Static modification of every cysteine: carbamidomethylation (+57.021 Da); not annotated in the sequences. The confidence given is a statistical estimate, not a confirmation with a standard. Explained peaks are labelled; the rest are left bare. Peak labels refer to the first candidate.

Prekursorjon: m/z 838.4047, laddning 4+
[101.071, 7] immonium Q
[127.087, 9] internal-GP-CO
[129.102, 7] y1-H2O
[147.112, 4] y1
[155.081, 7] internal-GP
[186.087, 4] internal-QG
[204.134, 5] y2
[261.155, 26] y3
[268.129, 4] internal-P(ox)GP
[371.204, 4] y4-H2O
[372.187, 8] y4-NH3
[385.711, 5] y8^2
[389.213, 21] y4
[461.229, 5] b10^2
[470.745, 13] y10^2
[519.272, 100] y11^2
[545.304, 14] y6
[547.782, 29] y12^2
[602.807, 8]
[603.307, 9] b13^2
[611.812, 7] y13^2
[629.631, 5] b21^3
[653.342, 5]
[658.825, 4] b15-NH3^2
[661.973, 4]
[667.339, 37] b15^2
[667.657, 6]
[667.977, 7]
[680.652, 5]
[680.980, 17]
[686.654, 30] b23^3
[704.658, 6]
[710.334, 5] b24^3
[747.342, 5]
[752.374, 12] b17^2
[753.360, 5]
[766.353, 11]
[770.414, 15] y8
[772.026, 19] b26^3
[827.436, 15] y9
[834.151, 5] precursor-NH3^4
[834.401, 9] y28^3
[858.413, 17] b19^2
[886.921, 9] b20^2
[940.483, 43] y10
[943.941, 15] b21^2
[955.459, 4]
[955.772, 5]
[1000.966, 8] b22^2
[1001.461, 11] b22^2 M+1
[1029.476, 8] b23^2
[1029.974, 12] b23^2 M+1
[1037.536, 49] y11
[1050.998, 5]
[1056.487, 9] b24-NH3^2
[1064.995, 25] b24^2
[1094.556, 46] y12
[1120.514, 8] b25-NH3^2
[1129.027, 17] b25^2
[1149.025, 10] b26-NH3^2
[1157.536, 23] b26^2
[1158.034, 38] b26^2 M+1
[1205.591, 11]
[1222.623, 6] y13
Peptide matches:
- NGDKGHAGLAGARGAP(ox)GPDGNNGAQGPP(ox)GPQGVQGGK - 0.70
Observed mass: 3349.590 Da

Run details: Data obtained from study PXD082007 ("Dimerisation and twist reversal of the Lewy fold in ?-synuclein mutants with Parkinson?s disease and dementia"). Source species: Homo sapiens. Sample conditions: material: brain; extract: sarkosyl-insoluble fraction; method: label-free LC-MS/MS, Q Exactive Plus. Proteolysis: trypsin. The technique used to fragment the peptides was HCD.